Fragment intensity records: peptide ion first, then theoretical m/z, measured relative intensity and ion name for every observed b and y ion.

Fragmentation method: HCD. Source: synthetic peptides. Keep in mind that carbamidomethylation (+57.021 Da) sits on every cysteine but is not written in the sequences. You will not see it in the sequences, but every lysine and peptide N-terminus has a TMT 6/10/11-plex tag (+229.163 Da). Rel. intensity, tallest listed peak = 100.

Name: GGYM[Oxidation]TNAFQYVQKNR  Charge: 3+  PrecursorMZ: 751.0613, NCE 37
175.12 57 y1
287.19 17 b1
289.16 18 y2
323.71 6 y3++
344.21 22 b2
387.74 7 y4++
437.28 10 y5++
507.28 46 b3
518.81 22 y6++
582.84 18 y7++
646.42 16 y3
654.31 17 b4
656.37 23 y8++
691.89 20 y9++
748.91 100 y10++
755.36 7 b5
774.48 35 y4
799.44 21 y11++
869.40 11 b6
873.55 29 y5
940.44 18 b7
1036.61 38 y6
1039.03 5 b14++
1164.67 27 y7
1215.57 6 b9
1311.74 16 y8

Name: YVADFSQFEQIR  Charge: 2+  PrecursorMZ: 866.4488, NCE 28
175.12 23 y1
288.20 4 y2
393.23 58 b1
416.26 20 y3
492.30 45 b2
563.34 18 b3
678.37 100 b4
692.37 6 y5
825.43 16 b5
907.46 17 y7
912.47 11 b6
1040.53 17 b7
1054.53 68 y8
1169.56 15 y9
1187.59 10 b8
1240.60 42 y10
1316.64 20 b9
1339.66 38 y11
1444.69 10 b10
1557.78 6 b11

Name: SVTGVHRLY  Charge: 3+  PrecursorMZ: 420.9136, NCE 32
182.08 17 y1
294.67 46 y4++
295.17 16 y2
317.20 37 b1
416.27 49 b2
423.24 12 y7++
451.27 29 y3
483.79 8 b7++
517.32 27 b3
574.34 98 b4
588.33 100 y4
673.41 19 b5
687.39 10 y5
744.42 31 y6
845.46 6 y7

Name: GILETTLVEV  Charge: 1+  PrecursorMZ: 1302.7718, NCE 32
287.19 13 b1
400.28 45 b2
513.36 43 b3
642.40 75 b4
743.45 51 b5
844.50 100 b6
957.58 95 b7
1056.65 74 b8
1185.69 39 b9

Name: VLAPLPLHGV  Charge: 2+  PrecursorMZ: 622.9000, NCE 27
312.17 72 y3
329.24 7 b1
425.25 2 y4
442.32 6 b2
513.36 21 b3
535.85 100 b8++
564.36 50 b9++
610.41 3 b4
723.50 60 b5
732.44 5 y7
803.48 2 y8
820.55 1 b6
916.56 3 y9
933.63 58 b7

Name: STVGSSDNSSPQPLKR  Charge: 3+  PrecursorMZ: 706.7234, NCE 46
175.12 71 y1
266.69 3 y2++
317.20 66 b1
371.76 16 y4++
418.25 100 b2
435.79 1 y5++
484.32 19 y6++
517.32 61 b3
527.83 5 y7++
532.38 8 y2
574.34 64 b4
628.37 5 y9++
645.46 3 y3
661.37 39 b5
685.88 1 y10++
729.40 1 y11++
742.51 35 y4
748.40 13 b6
772.92 1 y12++
801.43 3 y13++
850.96 1 y14++
863.43 55 b7
870.57 4 y5
967.62 29 y6
977.47 14 b8
1054.66 7 y7
1064.51 7 b9
1141.69 4 y8
1151.54 4 b10
1255.73 6 y9
1370.76 2 y10
1457.79 1 y11
1544.82 2 y12
1601.84 3 y13

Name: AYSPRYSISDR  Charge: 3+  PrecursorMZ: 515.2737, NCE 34
175.12 100 y1
290.15 2 y2
301.21 7 b1
370.68 1 y6++
377.18 10 y3
402.73 21 b5++
464.27 12 b2
484.26 2 b6++
490.26 9 y4
497.26 8 y8++
527.78 9 b7++
540.78 2 y9++
551.30 29 b3
577.29 17 y5
584.32 9 b8++
622.31 4 y10++
627.84 10 b9++
685.35 77 b10++
740.36 14 y6

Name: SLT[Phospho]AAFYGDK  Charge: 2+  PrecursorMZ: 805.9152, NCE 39
317.20 77 b1
376.28 100 y1
430.29 28 b2
491.30 7 y2
548.32 18 y3
682.34 1 b4
711.39 22 y4
858.46 12 y5
929.49 9 y6
1000.53 8 y7

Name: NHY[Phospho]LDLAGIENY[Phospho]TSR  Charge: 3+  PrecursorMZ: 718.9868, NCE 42
175.12 10 y1
241.14 15 b2++
262.15 4 y2
344.21 13 b1
362.65 47 b3++
363.20 3 y3
419.20 12 b4++
476.71 100 b5++
481.27 40 b2
533.25 4 b6++
606.23 3 y4
720.27 9 y5
724.30 5 b3
837.39 2 b4
849.31 3 y6
952.41 10 b5
962.40 2 y7
1019.42 9 y8
1065.50 1 b6
1090.46 4 y9